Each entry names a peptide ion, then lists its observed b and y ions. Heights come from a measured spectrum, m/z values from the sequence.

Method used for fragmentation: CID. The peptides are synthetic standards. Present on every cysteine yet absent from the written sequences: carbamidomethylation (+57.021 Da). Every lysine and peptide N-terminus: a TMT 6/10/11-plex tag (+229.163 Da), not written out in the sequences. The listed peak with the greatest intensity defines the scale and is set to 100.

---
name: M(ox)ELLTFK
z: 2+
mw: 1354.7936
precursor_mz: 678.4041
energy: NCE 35
m_z: [376.276, 377.206, 506.248, 523.344, 619.332, 624.392, 732.416, 737.476, 833.464, 850.560, 979.603, 980.532]
height: [41, 13, 26, 52, 30, 100, 33, 65, 22, 69, 42, 12]
label: ["y1", "b1", "b2", "y2", "b3", "y3", "b4", "y4", "b5", "y5", "y6", "b6"]

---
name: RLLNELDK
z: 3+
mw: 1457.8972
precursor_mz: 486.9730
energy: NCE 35
m_z: [188.642, 193.639, 246.155, 250.181, 302.697, 306.723, 363.745, 376.276, 386.271, 428.266, 480.782, 491.303, 542.322, 604.387, 612.439, 726.482, 733.429, 847.472, 855.525, 960.556, 968.609, 1073.640, 1083.636]
height: [2, 5, 1, 3, 2, 4, 29, 100, 3, 85, 54, 44, 96, 49, 3, 4, 10, 4, 7, 2, 1, 1, 4]
label: ["y1++", "b1++", "y2++", "b2++", "y3++", "b3++", "b4++", "y1", "b1", "b5++", "y6++", "y2", "b7++", "y3", "b3", "b4", "y4", "y5", "b5", "y6", "b6", "y7", "b7"]

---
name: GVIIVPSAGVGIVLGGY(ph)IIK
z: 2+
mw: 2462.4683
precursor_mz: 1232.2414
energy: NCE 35
m_z: [376.276, 386.260, 489.360, 499.344, 602.444, 612.428, 671.391, 711.497, 720.925, 808.549, 828.470, 845.474, 876.997, 895.581, 902.495, 926.531, 959.516, 966.619, 983.073, 1023.640, 1039.615, 1072.600, 1089.149, 1122.708, 1171.669, 1179.730, 1284.753, 1292.814, 1341.774, 1391.882, 1440.843, 1497.864, 1504.966, 1561.988, 1568.901, 1619.009, 1655.933, 1752.986, 1852.055, 1862.039, 1965.139, 1975.123]
height: [14, 18, 7, 36, 4, 65, 4, 92, 1, 4, 5, 3, 5, 5, 8, 13, 36, 17, 6, 10, 19, 32, 16, 29, 31, 30, 10, 18, 30, 15, 8, 21, 16, 7, 10, 2, 22, 100, 12, 4, 8, 3]
label: ["y1", "b2", "y2", "b3", "y3", "b4", "y10++", "b5", "y11++", "b6", "y14++", "y4", "y15++", "b7", "y5", "y16++", "y6", "b8", "y17++", "b9", "y18++", "y7", "y19++", "b10", "y8", "b11", "y9", "b12", "y10", "b13", "y11", "y12", "b14", "b15", "y13", "b16", "y14", "y15", "y16", "b17", "y17", "b18"]

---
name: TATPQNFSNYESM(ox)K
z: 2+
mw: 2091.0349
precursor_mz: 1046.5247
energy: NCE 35
m_z: [402.255, 503.303, 610.343, 728.414, 842.457, 989.525, 1016.492, 1103.524, 1364.635, 1482.706, 1589.747]
height: [33, 100, 17, 17, 17, 50, 83, 17, 17, 33, 67]
label: ["b2", "b3", "y3", "b5", "b6", "b7", "y6", "y7", "y9", "b11", "y11"]

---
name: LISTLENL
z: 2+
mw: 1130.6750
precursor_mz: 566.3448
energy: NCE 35
m_z: [246.145, 343.254, 375.187, 456.338, 488.271, 543.370, 589.319, 644.418, 676.351, 757.502, 789.435, 886.545, 1000.588]
height: [32, 6, 15, 40, 23, 54, 4, 20, 13, 95, 6, 100, 14]
label: ["y2", "b1", "y3", "b2", "y4", "b3", "y5", "b4", "y6", "b5", "y7", "b6", "b7"]

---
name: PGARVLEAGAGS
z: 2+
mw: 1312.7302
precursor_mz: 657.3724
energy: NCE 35
m_z: [327.223, 362.167, 384.244, 412.271, 455.282, 476.793, 491.210, 512.311, 540.822, 576.340, 604.851, 611.383, 710.451, 823.535, 859.463, 930.500, 952.578, 987.522, 1023.615, 1080.636, 1151.673]
height: [1, 3, 3, 7, 8, 54, 1, 16, 55, 86, 100, 5, 2, 7, 3, 3, 13, 6, 6, 8, 4]
label: ["b1", "y5", "b2", "b6++", "b3", "b7++", "y6", "b8++", "b9++", "b10++", "b11++", "b4", "b5", "b6", "y9", "y10", "b7", "y11", "b8", "b9", "b10"]